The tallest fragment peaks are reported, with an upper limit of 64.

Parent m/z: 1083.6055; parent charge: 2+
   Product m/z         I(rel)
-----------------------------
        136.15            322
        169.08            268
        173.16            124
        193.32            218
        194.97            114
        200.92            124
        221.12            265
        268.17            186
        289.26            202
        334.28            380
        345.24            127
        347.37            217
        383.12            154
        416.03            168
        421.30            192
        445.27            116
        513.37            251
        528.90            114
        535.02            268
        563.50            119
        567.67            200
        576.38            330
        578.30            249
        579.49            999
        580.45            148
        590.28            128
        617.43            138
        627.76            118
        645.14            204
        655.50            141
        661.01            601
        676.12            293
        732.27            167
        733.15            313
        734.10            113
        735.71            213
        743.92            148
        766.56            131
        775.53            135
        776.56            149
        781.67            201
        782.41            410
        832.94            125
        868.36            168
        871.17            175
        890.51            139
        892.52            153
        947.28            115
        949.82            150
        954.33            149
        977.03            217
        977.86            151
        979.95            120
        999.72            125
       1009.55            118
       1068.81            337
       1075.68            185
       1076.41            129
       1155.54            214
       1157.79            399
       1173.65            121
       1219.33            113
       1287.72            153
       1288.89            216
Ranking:
#1 RGDYLGATIQVIPHVTNAIK, secure, 98%
Modifications: none | Formula: C97H160N28O28 | Calculated mass: 2165.1957 Da | Precursor error: +0.4 ppm | Share of listed intensity explained: 16% | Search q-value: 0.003 | Measured neutral mass: 2165.196 Da | Residues whose order the peaks leave open: R1-G2, D3-A7, T8-I9, Q10-I12, H14-T16, N17-K20
Peak identities:
445.27 y_4
782.41 y_7
1219.33 y_11
977.03 y_18^2+
733.15 b_7
947.28 b_9
1287.72 b_12
645.14 y_6 or b_6-NH3
136.15 Imm-Y
734.10 b_7 13C

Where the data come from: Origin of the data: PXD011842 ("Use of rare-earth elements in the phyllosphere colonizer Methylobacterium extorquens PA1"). Sample from Methylorubrum extorquens PA1. Digestion of the proteins employed trypsin. Acquisition details: instrument Orbitrap Fusion, fragmentation HCD. Fragment tolerance: 0.5 m/z.